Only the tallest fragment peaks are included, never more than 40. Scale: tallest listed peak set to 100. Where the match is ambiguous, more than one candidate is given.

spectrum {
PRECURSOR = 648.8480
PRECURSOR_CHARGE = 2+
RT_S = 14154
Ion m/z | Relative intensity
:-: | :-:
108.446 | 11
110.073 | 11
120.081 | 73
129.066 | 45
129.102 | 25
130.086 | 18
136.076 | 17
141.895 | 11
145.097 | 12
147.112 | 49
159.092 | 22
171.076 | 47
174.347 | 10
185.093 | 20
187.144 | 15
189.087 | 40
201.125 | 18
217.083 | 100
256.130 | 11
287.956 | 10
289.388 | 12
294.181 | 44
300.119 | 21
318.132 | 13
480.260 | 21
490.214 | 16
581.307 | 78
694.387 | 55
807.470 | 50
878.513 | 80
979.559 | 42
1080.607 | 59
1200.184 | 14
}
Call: TDTTALITWFK (prob. 0.99)
Monoisotopic mass: 1295.6762 Da
Precursor mass error: +4.1 ppm
Backbone bonds with an ion: 9 of 10
Source protein: Tenascin (TNC, P24821)
Protein positions: 815-825
Organism: Homo sapiens
Residues the ladder does not order: T1-D2
Peak identities: 120.081: imm. F, 129.102: y1-H2O, 130.086: y1-NH3, 147.112: y1, 159.092: imm. W, 189.087: a2, 217.083: b2, 294.181: y2, 300.119: b3-H2O, 318.132: b3, 480.260: y3, 490.214: b5, 581.307: y4, 694.387: y5, 807.470: y6, 878.513: y7, 979.559: y8, 1080.607: y9

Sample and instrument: Organism: Homo sapiens. The sample: fraction: 06. Precursor fragmentation: HCD.